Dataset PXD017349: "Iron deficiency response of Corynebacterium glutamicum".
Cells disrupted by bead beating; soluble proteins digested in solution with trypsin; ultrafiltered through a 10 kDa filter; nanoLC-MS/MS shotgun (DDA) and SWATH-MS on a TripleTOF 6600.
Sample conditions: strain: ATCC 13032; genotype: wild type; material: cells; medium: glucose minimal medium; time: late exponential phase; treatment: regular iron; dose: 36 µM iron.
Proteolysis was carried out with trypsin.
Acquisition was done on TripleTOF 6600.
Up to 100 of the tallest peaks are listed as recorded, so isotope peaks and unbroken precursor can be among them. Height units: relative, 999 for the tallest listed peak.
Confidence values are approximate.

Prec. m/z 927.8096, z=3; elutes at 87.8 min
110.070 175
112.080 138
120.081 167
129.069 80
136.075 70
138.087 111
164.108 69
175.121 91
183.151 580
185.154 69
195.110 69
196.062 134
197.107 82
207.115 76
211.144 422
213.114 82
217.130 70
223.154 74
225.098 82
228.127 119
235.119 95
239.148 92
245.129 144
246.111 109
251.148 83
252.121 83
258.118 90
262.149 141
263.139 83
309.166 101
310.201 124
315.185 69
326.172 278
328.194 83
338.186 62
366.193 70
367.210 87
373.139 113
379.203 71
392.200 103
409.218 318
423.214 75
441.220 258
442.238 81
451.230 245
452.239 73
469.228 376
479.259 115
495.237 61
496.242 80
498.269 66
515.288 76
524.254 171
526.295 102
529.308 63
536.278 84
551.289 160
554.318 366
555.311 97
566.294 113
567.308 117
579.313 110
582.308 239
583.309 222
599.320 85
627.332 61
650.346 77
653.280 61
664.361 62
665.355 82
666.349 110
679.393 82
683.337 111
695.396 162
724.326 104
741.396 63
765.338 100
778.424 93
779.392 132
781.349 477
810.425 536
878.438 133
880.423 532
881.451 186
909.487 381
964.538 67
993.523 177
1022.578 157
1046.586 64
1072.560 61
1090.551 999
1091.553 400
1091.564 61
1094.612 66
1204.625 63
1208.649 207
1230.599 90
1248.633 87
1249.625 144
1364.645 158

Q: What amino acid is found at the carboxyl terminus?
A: Arginine (R).

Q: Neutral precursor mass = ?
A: Computed: 2780.407 Da. Method: (m/z − 1.00728) × 3.

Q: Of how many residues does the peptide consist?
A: Length: 26 residues.

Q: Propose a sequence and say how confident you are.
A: MLSHIIDVLADPIDGTPLVGAEDFSR - 99%

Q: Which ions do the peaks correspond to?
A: 110.070 H immonium, 120.081 F immonium, 175.121 y1, 183.151 int PI-CO, 211.144 int PI, 225.098 int SH, 235.119 b4++, 245.129 b2, 262.149 y2, 326.172 int DPI, 338.186 int LSH, 373.139 int GAED, 392.200 y3-NH3, 409.218 y3, 469.228 b4, 524.254 y4, 554.318 a5, 582.308 b5, 653.280 y5, 695.396 b6, 724.326 y6, 781.349 y7, 810.425 b7, 880.423 y8, 909.487 b8, 993.523 y9, 1022.578 b9, 1072.560 y10-H2O, 1090.551 y10, 1091.553 y10 isotope, 1091.564 y10 isotope, 1208.649 b11, 1230.599 y12-H2O, 1248.633 y12

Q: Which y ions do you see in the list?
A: y1, y2, y3, y4, y5, y6, y7, y8, y9, y10 and y12.